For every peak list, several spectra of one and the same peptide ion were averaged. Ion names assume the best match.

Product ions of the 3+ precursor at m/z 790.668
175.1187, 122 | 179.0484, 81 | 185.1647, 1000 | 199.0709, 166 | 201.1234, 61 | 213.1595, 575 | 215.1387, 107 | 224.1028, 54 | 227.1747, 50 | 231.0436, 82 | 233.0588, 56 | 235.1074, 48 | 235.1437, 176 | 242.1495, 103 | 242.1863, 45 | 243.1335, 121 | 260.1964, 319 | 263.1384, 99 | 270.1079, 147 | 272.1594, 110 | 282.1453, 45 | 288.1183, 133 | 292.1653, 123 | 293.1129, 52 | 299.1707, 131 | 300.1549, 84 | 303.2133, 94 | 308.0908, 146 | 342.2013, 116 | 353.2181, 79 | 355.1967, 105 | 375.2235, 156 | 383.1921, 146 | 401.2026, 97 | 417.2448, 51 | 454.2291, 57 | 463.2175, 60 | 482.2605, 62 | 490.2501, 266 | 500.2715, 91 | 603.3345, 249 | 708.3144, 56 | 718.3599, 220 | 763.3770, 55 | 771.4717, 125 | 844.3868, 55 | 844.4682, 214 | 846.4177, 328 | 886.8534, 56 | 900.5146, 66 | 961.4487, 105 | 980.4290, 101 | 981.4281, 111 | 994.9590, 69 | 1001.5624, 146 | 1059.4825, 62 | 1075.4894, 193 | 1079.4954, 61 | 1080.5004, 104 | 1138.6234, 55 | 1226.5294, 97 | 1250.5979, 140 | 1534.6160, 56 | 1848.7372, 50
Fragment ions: 260.1964 -> y2, 375.2235 -> y3, 490.2501 -> y4, 603.3345 -> y5, 718.3599 -> y6, 846.4177 -> y8, 961.4487 -> y9, 1075.4894 -> y10, 213.1595 -> b2, 342.2013 -> b3, 242.1863 -> y2-H2O, 482.2605 -> b5-H3PO4, 185.1647 -> a2, 215.1387 -> internal-LE-CO, 243.1335 -> internal-LE, 299.1707 -> internal-IAN, 300.1549 -> internal-ADI
Proposed sequence: VLES[Phospho]AIANAEH[Phospho]NDGADIDDLK
Probability correct: 99%
Modifications: phosphorylation on S4 and phosphorylation on H11; Backbone bonds with an ion: 10 of 20; From protein: Large ribosomal subunit protein uL22 (rplV, P61175); Location: 50-70; Species: Escherichia coli; Residues whose order the peaks leave open: V1-L2, S4-H11, G14-A15, L20-K21

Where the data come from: The sample analysed here came from Escherichia coli. The fragmentation method was HCD.